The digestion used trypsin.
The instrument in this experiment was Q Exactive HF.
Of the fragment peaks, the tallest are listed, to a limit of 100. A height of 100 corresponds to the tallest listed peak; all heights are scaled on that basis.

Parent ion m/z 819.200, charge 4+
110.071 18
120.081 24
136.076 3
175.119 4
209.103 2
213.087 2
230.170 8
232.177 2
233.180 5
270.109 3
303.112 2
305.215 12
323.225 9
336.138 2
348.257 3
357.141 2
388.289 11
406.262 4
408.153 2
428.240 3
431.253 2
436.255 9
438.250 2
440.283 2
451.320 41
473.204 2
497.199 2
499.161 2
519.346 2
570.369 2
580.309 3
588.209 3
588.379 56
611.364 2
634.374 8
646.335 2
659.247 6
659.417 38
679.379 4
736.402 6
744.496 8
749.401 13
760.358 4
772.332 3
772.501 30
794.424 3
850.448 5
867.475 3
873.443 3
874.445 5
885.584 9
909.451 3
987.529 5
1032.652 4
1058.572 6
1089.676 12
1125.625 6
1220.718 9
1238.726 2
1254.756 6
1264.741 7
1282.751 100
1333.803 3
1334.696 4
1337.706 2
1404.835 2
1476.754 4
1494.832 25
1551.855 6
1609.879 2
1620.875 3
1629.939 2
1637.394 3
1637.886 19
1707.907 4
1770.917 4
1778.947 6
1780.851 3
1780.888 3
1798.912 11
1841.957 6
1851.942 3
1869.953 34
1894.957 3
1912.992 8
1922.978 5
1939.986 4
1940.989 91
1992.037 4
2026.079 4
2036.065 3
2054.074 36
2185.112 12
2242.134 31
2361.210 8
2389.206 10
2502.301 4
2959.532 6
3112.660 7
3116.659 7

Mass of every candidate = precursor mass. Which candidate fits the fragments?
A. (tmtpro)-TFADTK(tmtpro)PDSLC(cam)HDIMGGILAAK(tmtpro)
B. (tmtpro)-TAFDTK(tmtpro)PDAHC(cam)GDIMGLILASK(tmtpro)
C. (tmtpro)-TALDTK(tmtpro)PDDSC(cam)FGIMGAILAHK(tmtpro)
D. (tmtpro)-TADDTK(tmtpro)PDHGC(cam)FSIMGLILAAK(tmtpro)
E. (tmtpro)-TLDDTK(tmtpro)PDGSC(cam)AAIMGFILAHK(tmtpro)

The answer is E. Matched ions (b and y): 2 for A, 2 for B, 9 for C, 2 for D and 27 for E.

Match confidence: 0.99
What each peak is: {"immonium H": 110.07, "immonium F": 120.08, "int(AH)": 209.10, "int(PD)": 213.09, "int(PDG)": 270.11, "int(C(cam)AA)": 303.11, "cleaved tag": 305.22, "int(MGF)": 336.14, "int(PDGS)": 357.14, "b1": 406.26, "y1": 451.32, "b2": 519.35, "y2-H2O": 570.37, "int(PDGSC(cam)A)": 588.21, "y2": 588.38, "b3": 634.37, "y3": 659.42, "b4": 749.40, "y4": 772.50, "b5": 850.45, "y5": 885.58, "y6": 1032.65, "y7": 1089.68, "y8": 1220.72, "a6": 1254.76, "b6-H2O": 1264.74, "b6": 1282.75, "y9": 1333.80, "b20-H2O²⁺": 1334.70, "y10": 1404.84, "b8": 1494.83, "b9": 1551.86, "b10-H2O": 1620.88, "prec²⁺": 1637.39, "a11": 1770.92, "b11": 1798.91, "a12": 1841.96, "b12-H2O": 1851.94, "b12": 1869.95, "a13": 1912.99, "b13-H2O": 1922.98, "b13": 1940.99, "y16": 1992.04, "a14": 2026.08, "b14-H2O": 2036.07, "b14": 2054.07, "b15": 2185.11, "b16": 2242.13, "a17": 2361.21, "b17": 2389.21, "b18": 2502.30}